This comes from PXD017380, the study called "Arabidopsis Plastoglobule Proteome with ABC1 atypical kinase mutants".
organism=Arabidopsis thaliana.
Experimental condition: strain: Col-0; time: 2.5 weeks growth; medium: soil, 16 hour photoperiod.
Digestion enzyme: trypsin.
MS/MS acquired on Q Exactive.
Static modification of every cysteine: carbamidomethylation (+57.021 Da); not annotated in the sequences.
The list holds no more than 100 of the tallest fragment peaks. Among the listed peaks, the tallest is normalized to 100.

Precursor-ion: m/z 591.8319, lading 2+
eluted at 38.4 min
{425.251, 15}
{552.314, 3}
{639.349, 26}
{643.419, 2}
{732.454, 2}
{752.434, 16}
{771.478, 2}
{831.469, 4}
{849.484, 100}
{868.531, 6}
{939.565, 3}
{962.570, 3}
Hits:
1) GYIPLSTYLR, high, 99%
Modifications: none
Chemical formula: C56H87N13O15
Calculated mass: 1181.6445 Da
Precursor error: +4.0 ppm
Share of listed intensity explained: 92%
Bonds covered: 5 of 9
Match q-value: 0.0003
Precursor neutral mass: 1181.649 Da
Order taken from the database: G1-Y2, T7-R10
Explained peaks: y7²⁺ 425.251, y4 552.314, y5 639.349, y6 752.434, y7-H2O 831.469, y7 849.484, y8 962.570
Probable co-eluting peptide: LEAPQLAQIAK, 2+, precursor 591.35. Ions: y6 643.419, y7 771.478, y8 868.531, y9 939.565